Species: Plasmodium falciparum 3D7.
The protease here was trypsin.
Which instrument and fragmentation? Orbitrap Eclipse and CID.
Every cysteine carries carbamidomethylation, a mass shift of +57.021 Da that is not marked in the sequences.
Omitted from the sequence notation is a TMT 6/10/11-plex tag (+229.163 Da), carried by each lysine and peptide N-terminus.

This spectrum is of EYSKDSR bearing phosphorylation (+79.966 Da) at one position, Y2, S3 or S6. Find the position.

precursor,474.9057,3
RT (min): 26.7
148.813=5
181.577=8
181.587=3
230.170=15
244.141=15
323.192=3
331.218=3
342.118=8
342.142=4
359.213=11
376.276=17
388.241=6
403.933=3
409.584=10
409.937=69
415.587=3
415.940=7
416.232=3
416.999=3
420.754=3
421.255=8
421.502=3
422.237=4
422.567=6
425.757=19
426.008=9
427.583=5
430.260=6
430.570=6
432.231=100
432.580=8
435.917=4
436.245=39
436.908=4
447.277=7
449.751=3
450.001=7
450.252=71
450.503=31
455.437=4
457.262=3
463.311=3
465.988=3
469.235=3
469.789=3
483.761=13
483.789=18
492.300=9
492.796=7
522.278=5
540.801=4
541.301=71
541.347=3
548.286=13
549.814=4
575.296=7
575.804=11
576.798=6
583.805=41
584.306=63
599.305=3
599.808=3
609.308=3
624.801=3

The modification is located at S6, i.e. EYSKDS[Phospho]R. On the basis of y2 at 342.118, b4^2+ at 483.789 and b5^2+ at 541.301, the site that fits is S6, not S3. On the basis of y2 at 342.118, b4^2+ at 483.789 and b5^2+ at 541.301, the site that fits is S6, not Y2.

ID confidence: 99%
Identified fragments:
541.301 b5^2+
483.789 b4^2+
230.170 intact tag
244.141 y2-98
483.761 y6-98^2+
359.213 b1
342.118 y2
522.278 b2
609.308 b3
624.801 b6^2+
331.218 a1
469.235 precursor-17^3+